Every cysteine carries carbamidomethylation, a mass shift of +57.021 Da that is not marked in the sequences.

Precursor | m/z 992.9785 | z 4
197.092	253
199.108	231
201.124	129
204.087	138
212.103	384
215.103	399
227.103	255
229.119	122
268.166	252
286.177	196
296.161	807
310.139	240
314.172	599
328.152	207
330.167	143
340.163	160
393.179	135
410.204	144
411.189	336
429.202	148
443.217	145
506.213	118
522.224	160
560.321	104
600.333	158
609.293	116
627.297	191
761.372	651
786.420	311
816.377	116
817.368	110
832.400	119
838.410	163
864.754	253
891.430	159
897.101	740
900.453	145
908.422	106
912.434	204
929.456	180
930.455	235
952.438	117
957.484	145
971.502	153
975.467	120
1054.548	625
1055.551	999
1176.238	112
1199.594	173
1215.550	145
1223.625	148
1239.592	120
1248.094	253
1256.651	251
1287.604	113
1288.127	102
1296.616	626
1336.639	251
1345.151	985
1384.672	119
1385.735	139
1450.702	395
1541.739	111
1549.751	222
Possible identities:
1. [+42.0106]-ATVEPETTPTPNPPPTEEEKTESHQEVANPEHYIK	90%
Elemental formula: C172H262N44O64
Calculated monoisotopic mass: 3967.8600 Da
Precursor error: +6.3 ppm
Intensity explained: 60%
Backbone bonds with an ion: 13 of 34
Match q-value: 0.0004
From protein: Eukaryotic translation initiation factor 4E (EIF4E, A0A6J2DL38)
Protein positions: 2-36
Observed mass: 3967.885 Da
Order not fixed by the main ion series: A1-T2, P5-T8, P9-T10, P11-N12, P15-K20, T21-V27, P30-E31, H32-K35
Fragment matches:
1345.151  y23++
296.161  b3-H2O+
897.101  y23+++
1296.616  y22++
314.172  b3+
215.103  b2+
1450.702  y25++
212.103  int(PN)
786.420  y6+
227.103  int(EP)
864.754  y22+++
197.092  b2-H2O+
1248.094  y21++
1336.639  y23-NH3++
310.139  int(PET-H2O)
199.108  int(TP)
1549.751  y27++
328.152  int(PET)
286.177  a3+
627.297  int(PETTPT)
891.430  y15++
971.502  y8+
429.202  int(PETT)
443.217  b4+
900.453  y7+
410.204  int(PTPN)
330.167  int(TVE)
201.124  int(TV)
229.119  int(VE)
1239.592  y21-NH3++
832.400  y21+++
1287.604  y22-H2O++
1176.238  y31+++
560.321  y4+
1288.127  y22-NH3++

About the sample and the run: Taxon: Zalophus californianus. Sample conditions: material: cerebrospinal fluid; setting: stranded animals in rehabilitation, collected post-mortem. The protease here was trypsin. Instrument used: Orbitrap Fusion Lumos.